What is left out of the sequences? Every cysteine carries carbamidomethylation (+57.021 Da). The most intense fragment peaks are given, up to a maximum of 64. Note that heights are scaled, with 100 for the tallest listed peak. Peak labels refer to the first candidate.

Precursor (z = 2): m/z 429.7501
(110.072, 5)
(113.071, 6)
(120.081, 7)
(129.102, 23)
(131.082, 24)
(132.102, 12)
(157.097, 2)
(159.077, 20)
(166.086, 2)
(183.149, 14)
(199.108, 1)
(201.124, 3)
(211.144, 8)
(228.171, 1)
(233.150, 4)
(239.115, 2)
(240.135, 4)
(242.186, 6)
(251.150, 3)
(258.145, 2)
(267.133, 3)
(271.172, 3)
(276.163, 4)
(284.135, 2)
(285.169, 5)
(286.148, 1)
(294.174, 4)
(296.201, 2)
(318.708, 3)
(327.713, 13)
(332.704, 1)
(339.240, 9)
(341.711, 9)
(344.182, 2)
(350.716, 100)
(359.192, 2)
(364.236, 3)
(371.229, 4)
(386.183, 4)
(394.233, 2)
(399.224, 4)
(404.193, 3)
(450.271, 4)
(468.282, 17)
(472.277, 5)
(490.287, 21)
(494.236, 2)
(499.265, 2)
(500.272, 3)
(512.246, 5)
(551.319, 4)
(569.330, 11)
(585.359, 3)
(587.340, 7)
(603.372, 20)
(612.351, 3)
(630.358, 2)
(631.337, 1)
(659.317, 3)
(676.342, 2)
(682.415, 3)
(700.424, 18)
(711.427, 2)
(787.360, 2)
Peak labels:
131.082 a2
132.102 y1
159.077 b2
183.149 int. PL-CO
211.144 int. PL
233.150 y2
240.135 int. KE-H2O
242.186 int. LK
258.145 int. KE
339.240 int. PLK
341.711 y6-H2O 2+
344.182 y3-H2O
350.716 y6 2+
359.192 int. KET
371.229 int. LKE
394.233 y7 2+
468.282 int. PLKE
472.277 y4-H2O
490.287 y4
569.330 int. PLKET
585.359 y5-H2O
603.372 y5
682.415 y6-H2O
700.424 y6
Putative peptide: ASPLKETI - 99%
Chemical formula: C38H67N9O13
Monoisotopic mass: 857.4858 Da
Precursor mass error: -0.2 ppm
Explained intensity: 68%
Bond coverage: 6 of 7
Residues whose order the peaks leave open: K5-E6

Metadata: The sample: run type: standard. Fragmentation | HCD. No biological sample was used; the peptides were synthesised.